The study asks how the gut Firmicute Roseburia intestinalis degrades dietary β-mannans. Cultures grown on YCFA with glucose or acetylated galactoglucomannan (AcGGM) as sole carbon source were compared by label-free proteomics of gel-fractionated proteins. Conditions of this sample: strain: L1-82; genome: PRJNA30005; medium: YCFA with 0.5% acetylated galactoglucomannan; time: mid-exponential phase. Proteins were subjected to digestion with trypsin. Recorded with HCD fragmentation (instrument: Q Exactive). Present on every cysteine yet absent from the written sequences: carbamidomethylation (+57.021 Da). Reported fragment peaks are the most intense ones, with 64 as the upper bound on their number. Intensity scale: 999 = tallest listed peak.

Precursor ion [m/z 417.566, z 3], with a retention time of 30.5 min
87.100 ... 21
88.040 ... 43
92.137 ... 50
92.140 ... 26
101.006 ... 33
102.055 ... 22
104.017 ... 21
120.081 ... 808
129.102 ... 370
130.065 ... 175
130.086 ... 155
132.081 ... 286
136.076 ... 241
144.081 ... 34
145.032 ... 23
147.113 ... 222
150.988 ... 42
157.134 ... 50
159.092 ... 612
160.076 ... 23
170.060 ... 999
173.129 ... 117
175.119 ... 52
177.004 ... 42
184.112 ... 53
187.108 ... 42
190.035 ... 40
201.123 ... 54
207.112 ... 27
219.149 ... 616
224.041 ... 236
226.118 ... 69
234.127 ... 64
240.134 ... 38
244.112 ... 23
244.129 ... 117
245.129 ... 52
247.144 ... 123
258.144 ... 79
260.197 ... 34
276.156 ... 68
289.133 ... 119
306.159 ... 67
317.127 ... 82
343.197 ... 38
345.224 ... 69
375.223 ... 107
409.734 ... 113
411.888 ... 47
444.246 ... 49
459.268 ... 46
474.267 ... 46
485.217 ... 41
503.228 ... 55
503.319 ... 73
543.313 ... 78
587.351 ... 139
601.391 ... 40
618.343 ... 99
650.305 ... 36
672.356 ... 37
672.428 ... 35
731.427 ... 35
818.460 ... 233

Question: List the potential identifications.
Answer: WFVSLDKVEK - confident, 99%

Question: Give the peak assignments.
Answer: 88.040 [imm(D)]; 102.055 [imm(E)]; 120.081 [imm(F)]; 129.102 [y1-H2O]; 130.086 [y1-NH3]; 147.113 [y1]; 159.092 [imm(W)]; 258.144 [y2-H2O]; 276.156 [y2]; 306.159 [a2]; 343.197 [internal DKV]; 375.223 [y3]; 409.734 [y7^2]; 411.888 [prec-NH3^3]; 444.246 [internal SLDK]; 459.268 [y8^2]; 503.319 [y4]; 618.343 [y5]; 731.427 [y6]; 818.460 [y7]

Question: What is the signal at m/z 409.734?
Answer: The peak at m/z 409.734 is the ion y7^2, which here means the last 7 residues (SLDKVEK), charge 2+.